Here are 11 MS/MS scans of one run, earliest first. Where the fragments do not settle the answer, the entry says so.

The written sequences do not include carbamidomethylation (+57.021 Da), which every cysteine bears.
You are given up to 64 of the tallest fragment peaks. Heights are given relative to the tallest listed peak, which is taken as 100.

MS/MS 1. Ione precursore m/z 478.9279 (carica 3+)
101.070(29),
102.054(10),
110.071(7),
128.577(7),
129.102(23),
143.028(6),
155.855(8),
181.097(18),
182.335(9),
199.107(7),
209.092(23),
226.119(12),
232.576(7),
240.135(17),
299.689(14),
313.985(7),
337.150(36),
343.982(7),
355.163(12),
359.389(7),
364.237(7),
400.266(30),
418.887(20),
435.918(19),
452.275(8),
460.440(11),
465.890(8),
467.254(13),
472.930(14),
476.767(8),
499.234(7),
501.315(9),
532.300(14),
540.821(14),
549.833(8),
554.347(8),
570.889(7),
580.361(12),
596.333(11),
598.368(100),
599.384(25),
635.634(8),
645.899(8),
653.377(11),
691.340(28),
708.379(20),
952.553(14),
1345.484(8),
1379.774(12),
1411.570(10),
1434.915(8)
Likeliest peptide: EPQKPEQPTPRK (99%)
Error: -0.6 ppm | Bond coverage: 6 of 11 | Order not shown by the fragments: P2-Q3, P5-Q7, P10-K12
Fragment annotation: y3+ at 400.266 | y4+ at 501.315 | y5+ at 598.368 | y5++ at 299.689 | y8++ at 476.767 | y9++ at 540.821 | y11++ at 653.377 | y11+++ at 435.918 | b3+ at 355.163 | y1-H2O+ at 129.102 | y5-H2O+ at 580.361 | y9-NH3++ at 532.300 | y10-NH3++ at 596.333 | b2-H2O+ at 209.092 | b3-H2O+ at 337.150 | b6-H2O+ at 691.340 | a1+ at 102.054 | a2+ at 199.107 | prec-H2O+++ at 472.930 | internal PQ at 226.119 | imm. Q at 101.070

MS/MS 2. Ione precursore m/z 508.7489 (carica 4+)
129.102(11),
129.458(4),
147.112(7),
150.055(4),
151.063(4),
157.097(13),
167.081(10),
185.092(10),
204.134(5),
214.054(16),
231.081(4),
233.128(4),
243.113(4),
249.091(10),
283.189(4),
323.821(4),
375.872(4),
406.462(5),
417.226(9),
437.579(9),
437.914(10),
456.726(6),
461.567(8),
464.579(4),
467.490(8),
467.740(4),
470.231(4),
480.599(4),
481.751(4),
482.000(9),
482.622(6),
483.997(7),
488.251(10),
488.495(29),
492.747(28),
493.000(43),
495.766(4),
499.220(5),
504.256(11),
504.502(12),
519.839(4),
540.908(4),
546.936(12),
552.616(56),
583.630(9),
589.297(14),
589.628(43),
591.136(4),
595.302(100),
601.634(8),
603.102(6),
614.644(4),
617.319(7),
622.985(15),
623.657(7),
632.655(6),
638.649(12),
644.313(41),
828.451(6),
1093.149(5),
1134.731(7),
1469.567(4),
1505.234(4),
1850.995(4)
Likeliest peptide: TM[+15.9949]QSEETRVWHRRDGK (90%)
Error: -1.9 ppm | Bond coverage: 6 of 15 | Species: Homo sapiens | Order not shown by the fragments: S4-E6, T7-D14
Fragment annotation: y1+ at 147.112 | y2+ at 204.134 | y10+++ at 437.579 | y13+++ at 552.616 | y14+++ at 595.302 | y15+++ at 644.313 | b2+ at 249.091 | y1-H2O+ at 129.102 | b2-CH4SO+ at 185.092 | b2-H2O+ at 231.081 | prec-CH4SO++++ at 492.747 | y10+++ 13C at 437.914 | prec-CH4SO++++ 13C at 493.000

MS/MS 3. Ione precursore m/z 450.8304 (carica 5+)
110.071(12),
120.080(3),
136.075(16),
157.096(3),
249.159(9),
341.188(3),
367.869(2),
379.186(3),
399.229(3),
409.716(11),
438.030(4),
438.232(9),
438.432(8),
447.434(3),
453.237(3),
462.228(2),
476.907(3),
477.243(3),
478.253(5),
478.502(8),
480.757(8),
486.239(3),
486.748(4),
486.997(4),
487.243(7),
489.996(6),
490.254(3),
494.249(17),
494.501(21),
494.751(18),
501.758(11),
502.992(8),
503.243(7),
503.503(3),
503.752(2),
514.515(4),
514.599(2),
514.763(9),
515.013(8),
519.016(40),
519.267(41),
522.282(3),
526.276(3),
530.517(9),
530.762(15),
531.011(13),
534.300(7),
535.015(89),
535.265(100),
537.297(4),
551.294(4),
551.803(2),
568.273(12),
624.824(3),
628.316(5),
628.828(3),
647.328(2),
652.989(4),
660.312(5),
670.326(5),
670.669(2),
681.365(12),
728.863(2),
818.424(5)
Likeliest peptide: IYGGRQRNGVM[+15.9949]PSHFSRGSK (90%)
Error: -3.5 ppm | Bond coverage: 7 of 19 | Species: Homo sapiens | Order not shown by the fragments: I1-G9, S16-K20
Fragment annotation: y5+ at 534.300 | y6+ at 681.365 | y6++ at 341.188 | y7+ at 818.424 | y7++ at 409.716 | y8++ at 453.237 | b9++ at 501.758 | b10++ at 551.294 | b10+++ at 367.869 | b11++ at 624.824 | a2+ at 249.159 | prec-CH4SO^5 at 438.030 | prec-NH3^5 at 447.434 | imm. H at 110.071 | imm. F at 120.080 | imm. Y at 136.075 | prec-CH4SO^5 13C at 438.232 | prec-CH4SO^5 13C2 at 438.432

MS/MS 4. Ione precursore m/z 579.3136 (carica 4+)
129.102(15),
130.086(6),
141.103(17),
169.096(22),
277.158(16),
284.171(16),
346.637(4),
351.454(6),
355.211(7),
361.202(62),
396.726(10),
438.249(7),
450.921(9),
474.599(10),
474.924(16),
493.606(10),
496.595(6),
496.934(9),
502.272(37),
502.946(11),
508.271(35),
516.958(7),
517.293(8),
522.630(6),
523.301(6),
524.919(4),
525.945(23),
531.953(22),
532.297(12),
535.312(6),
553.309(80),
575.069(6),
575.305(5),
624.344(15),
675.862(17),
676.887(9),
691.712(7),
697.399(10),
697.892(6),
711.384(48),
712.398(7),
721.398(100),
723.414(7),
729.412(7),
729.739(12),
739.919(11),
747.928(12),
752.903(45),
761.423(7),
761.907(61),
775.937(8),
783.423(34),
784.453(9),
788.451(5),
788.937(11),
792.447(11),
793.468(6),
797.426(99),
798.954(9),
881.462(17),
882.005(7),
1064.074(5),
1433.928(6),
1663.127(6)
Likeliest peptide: KLEGGGERRGAPAAATAPAPTAHK (90%)
Error: -2.1 ppm | Bond coverage: 8 of 23 | Species: Homo sapiens | Order not shown by the fragments: K1-A14, P20-T21, H23-K24
Fragment annotation: y2+ at 284.171 | y3+ at 355.211 | y5+ at 553.309 | y5++ at 277.158 | y6+ at 624.344 | y7+ at 721.398 | y7++ at 361.202 | y8+ at 792.447 | y8++ at 396.726 | b14++ at 675.862 | b15++ at 711.384 | b15+++ at 474.599 | b16++ at 761.907 | b16+++ at 508.271 | b17++ at 797.426 | b17+++ at 531.953 | b19++ at 881.462 | y1-H2O+ at 129.102 | y1-NH3+ at 130.086 | y4-H2O+ at 438.249 | b16-H2O++ at 752.903 | internal AP-CO at 141.103 | internal AP at 169.096

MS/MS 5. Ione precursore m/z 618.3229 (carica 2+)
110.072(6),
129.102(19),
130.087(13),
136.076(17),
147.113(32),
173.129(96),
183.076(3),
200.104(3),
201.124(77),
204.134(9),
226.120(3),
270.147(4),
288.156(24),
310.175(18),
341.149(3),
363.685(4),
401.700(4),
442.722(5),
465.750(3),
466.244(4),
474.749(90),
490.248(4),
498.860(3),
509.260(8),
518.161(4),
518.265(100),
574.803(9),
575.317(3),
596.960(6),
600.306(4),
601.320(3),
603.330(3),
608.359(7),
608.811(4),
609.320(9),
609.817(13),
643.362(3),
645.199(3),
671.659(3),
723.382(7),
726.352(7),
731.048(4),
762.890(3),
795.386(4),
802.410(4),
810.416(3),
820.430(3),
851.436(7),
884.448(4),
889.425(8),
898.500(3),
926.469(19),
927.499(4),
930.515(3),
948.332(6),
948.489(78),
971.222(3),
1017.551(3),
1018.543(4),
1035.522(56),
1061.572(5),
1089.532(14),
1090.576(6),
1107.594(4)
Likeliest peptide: SLSPQDRAAYK (99%)
Error: +0.5 ppm | Bond coverage: 7 of 10 | Species: Homo sapiens | Order not shown by the fragments: D6-A9
Fragment annotation: y1+ at 147.113 | y2+ at 310.175 | y6+ at 723.382 | y7+ at 851.436 | y8+ at 948.489 | y8++ at 474.749 | y9+ at 1035.522 | y9++ at 518.265 | y10++ at 574.803 | b2+ at 201.124 | b3+ at 288.156 | b9+ at 926.469 | b10+ at 1089.532 | y1-H2O+ at 129.102 | y1-NH3+ at 130.087 | y9-H2O++ at 509.260 | b3-H2O+ at 270.147 | a2+ at 173.129 | prec-H2O++ at 609.320 | internal PQ at 226.120 | imm. Y at 136.076 | prec-H2O++ 13C at 609.817

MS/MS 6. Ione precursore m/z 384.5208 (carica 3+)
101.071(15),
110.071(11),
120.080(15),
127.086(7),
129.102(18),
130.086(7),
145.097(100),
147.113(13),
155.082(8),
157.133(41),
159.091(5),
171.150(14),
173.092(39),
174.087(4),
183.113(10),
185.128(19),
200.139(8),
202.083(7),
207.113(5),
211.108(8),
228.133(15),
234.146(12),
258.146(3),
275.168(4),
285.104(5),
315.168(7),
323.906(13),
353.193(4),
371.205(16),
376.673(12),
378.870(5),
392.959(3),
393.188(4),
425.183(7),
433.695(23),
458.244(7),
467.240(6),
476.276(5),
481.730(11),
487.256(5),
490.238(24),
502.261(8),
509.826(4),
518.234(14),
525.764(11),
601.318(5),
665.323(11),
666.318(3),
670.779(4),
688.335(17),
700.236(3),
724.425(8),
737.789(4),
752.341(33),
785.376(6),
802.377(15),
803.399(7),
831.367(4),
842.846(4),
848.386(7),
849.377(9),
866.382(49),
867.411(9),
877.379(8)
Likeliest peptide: TALNSFM[+15.9949]HSK (99%)
Error: -3.1 ppm | Bond coverage: 8 of 9 | Species: Homo sapiens | Order not shown by the fragments: T1-A2
Fragment annotation: y1+ at 147.113 | y2+ at 234.146 | y3+ at 371.205 | y4+ at 518.234 | y6+ at 752.341 | y6++ at 376.673 | y7+ at 866.382 | y7++ at 433.695 | y8++ at 490.238 | b2+ at 173.092 | b5+ at 487.256 | y1-H2O+ at 129.102 | y1-NH3+ at 130.086 | y3-H2O+ at 353.193 | y7-NH3++ at 425.183 | y8-NH3++ at 481.730 | b2-H2O+ at 155.082 | a2+ at 145.097 | internal AL-CO at 157.133 | internal NS-CO at 174.087 | internal AL at 185.128 | internal LN-CO at 200.139 | internal NS at 202.083 | internal LN at 228.133 | internal M[+15.9949]H at 285.104 | internal LNS at 315.168 | imm. H at 110.071 | imm. F at 120.080

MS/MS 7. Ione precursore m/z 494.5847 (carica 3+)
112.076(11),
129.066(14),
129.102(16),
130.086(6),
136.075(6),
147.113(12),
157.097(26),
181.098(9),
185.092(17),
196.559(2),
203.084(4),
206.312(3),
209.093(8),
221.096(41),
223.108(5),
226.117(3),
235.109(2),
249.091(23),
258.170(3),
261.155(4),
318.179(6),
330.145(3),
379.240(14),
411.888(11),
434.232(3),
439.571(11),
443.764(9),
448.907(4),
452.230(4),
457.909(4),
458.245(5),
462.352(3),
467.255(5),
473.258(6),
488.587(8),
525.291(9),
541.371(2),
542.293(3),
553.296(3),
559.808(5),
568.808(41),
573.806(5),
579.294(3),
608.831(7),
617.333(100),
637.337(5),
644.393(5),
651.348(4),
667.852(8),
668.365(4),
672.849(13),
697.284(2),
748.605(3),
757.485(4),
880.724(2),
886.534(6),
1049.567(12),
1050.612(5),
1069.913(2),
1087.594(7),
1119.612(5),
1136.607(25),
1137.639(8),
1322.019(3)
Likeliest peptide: M[+15.9949]TPSYEIRAVGNK (99%)
Error: -1.4 ppm | Bond coverage: 10 of 12 | Species: Homo sapiens | Order not shown by the fragments: R8-V10
Fragment annotation: y1+ at 147.113 | y2+ at 261.155 | y3+ at 318.179 | y6+ at 644.393 | y7++ at 379.240 | y8++ at 443.764 | y9+ at 1049.567 | y9++ at 525.291 | y10+ at 1136.607 | y10++ at 568.808 | y11++ at 617.333 | y12++ at 667.852 | b2+ at 249.091 | y1-H2O+ at 129.102 | y1-NH3+ at 130.086 | y10-H2O++ at 559.808 | y11-NH3++ at 608.831 | b2-CH4SO+ at 185.092 | a2+ at 221.096 | prec-H2O+++ at 488.587 | internal VG at 157.097 | imm. Y at 136.075

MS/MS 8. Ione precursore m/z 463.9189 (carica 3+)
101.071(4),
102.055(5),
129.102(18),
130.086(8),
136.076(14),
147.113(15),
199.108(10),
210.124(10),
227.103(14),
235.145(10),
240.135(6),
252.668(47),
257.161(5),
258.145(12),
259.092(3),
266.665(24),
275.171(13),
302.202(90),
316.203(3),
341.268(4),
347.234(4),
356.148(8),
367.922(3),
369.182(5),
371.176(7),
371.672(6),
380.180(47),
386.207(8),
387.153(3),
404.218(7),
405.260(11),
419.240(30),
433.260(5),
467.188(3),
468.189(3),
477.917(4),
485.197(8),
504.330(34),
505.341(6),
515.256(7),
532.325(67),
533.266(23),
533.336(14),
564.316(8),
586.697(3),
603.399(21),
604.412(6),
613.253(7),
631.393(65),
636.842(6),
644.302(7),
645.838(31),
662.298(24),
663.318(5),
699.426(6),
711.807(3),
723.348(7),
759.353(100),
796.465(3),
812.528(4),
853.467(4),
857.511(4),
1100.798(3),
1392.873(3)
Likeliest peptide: VYRIVPEEEQK (99%)
Error: +3.5 ppm | Bond coverage: 8 of 10 | Species: Homo sapiens | Order not shown by the fragments: Y2-R3
Fragment annotation: y1+ at 147.113 | y2+ at 275.171 | y3+ at 404.218 | y5+ at 662.298 | y6+ at 759.353 | y6++ at 380.180 | y10++ at 645.838 | b3+ at 419.240 | b3++ at 210.124 | b4+ at 532.325 | b4++ at 266.665 | b5+ at 631.393 | b5++ at 316.203 | y1-H2O+ at 129.102 | y1-NH3+ at 130.086 | y2-H2O+ at 257.161 | y2-NH3+ at 258.145 | y3-H2O+ at 386.207 | y6-H2O++ at 371.176 | y6-NH3++ at 371.672 | a2+ at 235.145 | a4+ at 504.330 | a5+ at 603.399 | internal PE-CO at 199.108 | internal PE at 227.103 | internal EE at 259.092 | internal PEE at 356.148 | internal EEQ at 387.153 | imm. Q at 101.071 | imm. E at 102.055 | imm. Y at 136.076

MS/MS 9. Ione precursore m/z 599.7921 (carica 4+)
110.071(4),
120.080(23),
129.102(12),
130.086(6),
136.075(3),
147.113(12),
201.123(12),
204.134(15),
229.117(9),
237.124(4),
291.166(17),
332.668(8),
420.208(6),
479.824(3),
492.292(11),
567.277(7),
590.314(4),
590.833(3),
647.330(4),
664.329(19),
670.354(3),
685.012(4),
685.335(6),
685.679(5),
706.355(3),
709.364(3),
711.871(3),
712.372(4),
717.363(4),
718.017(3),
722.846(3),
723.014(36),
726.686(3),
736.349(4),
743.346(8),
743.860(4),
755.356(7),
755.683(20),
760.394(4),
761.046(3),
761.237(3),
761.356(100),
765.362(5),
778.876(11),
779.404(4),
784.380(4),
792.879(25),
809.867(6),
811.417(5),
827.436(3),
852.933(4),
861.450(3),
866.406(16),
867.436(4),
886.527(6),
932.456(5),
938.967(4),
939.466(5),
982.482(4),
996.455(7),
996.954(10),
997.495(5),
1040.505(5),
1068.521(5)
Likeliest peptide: LDNNWGREERQSVFPFESGK via the M+1 peak (90%)
Bond coverage: 11 of 19 | Species: Homo sapiens | Order not shown by the fragments: N3-Q11
Fragment annotation: y1+ at 147.113 | y2+ at 204.134 | y3+ at 291.166 | y4+ at 420.208 | y5+ at 567.277 | y6+ at 664.329 | y6++ at 332.668 | y9+ at 997.495 | y18+++ at 723.014 | y19+++ at 761.356 | b2+ at 229.117 | b12++ at 743.346 | b13++ at 792.879 | b14++ at 866.406 | y1-H2O+ at 129.102 | y1-NH3+ at 130.086 | a2+ at 201.123 | imm. F at 120.080

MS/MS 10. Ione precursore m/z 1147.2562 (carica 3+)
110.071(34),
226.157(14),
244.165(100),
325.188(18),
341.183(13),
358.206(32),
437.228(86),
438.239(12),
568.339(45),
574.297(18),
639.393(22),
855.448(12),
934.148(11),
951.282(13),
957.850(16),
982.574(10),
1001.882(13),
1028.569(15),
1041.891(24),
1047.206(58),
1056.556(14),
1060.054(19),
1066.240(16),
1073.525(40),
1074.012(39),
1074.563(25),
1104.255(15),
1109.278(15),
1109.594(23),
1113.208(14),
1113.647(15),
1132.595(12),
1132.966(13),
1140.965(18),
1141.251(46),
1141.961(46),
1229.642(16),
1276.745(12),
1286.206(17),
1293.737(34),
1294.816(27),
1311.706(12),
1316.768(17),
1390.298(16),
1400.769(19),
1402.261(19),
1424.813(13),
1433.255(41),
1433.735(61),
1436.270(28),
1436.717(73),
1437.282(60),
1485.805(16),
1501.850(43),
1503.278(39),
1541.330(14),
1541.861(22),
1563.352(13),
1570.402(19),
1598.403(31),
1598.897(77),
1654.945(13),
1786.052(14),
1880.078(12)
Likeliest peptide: IWHHSFYNELRVAPEEHPTLLTEAPLNPK via the M+1 peak (45%); or IWHHSFYN[+0.9840]ELRVAPEEHPTLLTEAPLNPK (40%)
A deamidated peptide is hard to tell from a heavier isotope of the unmodified one.
Fragment annotation for the leading candidate: y2+ at 244.165 | y3+ at 358.206 | y5+ at 568.339 | y6+ at 639.393 | y9+ at 982.574 | y12+ at 1293.737 | y19++ at 1056.556 | y25++ at 1433.255 | y27+++ at 1047.206 | b3+ at 437.228 | b4+ at 574.297 | b17++ at 1073.525 | y2-H2O+ at 226.157 | y3-NH3+ at 341.183 | y14-H2O+ at 1541.861 | prec-NH3+++ at 1141.251 | internal PLN at 325.188 | imm. H at 110.071

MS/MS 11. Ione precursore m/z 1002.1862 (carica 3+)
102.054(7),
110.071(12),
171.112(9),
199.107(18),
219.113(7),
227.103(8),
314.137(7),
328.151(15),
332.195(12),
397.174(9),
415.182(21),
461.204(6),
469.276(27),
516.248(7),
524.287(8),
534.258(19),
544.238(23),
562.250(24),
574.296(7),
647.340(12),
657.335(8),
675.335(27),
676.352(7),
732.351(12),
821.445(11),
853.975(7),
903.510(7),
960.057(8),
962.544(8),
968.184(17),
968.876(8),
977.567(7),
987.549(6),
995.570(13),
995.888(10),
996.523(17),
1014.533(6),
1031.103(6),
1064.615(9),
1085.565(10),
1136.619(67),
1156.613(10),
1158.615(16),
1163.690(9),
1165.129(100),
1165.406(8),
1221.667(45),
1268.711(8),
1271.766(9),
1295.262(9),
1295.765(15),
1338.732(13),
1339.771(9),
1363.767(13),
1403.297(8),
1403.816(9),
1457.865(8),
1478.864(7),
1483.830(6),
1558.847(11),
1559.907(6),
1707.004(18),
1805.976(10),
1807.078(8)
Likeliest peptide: TPESFLGPNAALVDLDSLVSRPGPTPPGAK via the M+1 peak (90%)
Bond coverage: 11 of 29 | Species: Homo sapiens | Order not shown by the fragments: P8-L12, V13-D16, S17-R21, P22-T25, P26-K30
Fragment annotation: y5+ at 469.276 | y9+ at 821.445 | y14+ at 1363.767 | y18+ at 1805.976 | y23++ at 1136.619 | y24++ at 1165.129 | y25++ at 1221.667 | y27++ at 1338.732 | y29+++ at 968.184 | b2+ at 199.107 | b3+ at 328.151 | b4+ at 415.182 | b5+ at 562.250 | b6+ at 675.335 | b7+ at 732.351 | y11-NH3++ at 524.287 | y24-NH3++ at 1156.613 | b4-H2O+ at 397.174 | b5-H2O+ at 544.238 | a2+ at 171.112 | a5+ at 534.258 | a6+ at 647.340 | internal PE at 227.103 | internal PES at 314.137 | internal PESF at 461.204 | imm. E at 102.054

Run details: The analysed material came from Homo sapiens. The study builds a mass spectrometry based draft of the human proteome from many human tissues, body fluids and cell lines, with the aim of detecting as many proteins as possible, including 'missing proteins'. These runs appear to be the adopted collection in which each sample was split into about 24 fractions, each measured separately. Cleavage enzyme: trypsin. Tandem mass spectra were obtained by HCD.